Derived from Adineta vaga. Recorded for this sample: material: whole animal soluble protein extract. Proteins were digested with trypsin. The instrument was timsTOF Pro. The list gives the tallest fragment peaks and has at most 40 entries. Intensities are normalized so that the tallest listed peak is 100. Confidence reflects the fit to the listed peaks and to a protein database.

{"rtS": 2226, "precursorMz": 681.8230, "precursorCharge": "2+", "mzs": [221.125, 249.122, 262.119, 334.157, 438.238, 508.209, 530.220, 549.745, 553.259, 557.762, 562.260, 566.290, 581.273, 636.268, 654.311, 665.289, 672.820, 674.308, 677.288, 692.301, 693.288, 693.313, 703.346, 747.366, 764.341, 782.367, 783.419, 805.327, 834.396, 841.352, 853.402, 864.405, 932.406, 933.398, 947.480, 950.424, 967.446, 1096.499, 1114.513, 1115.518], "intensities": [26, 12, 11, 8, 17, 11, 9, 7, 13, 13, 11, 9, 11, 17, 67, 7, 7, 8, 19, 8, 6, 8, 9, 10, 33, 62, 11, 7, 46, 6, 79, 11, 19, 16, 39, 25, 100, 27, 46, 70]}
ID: TFFNAQTDYQK - 99%
Formula: C62H87N15O20; Error: +4.6 ppm; Intensity explained: 57%; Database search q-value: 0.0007; From protein: VWFA domain-containing protein (XAT740_LOCUS14887, A0A814J2H1)
Assigned peaks:
  221.125 a2
  249.122 b2
  262.119 internal-FN
  438.238 y3
  553.259 y4
  557.762 y9 2+
  581.273 b5
  654.311 y5
  672.820 parent-H2O 2+
  692.301 b6-NH3
  782.367 y6
  853.402 y7
  950.424 y8-NH3
  967.446 y8
  1096.499 y9-H2O
  1114.513 y9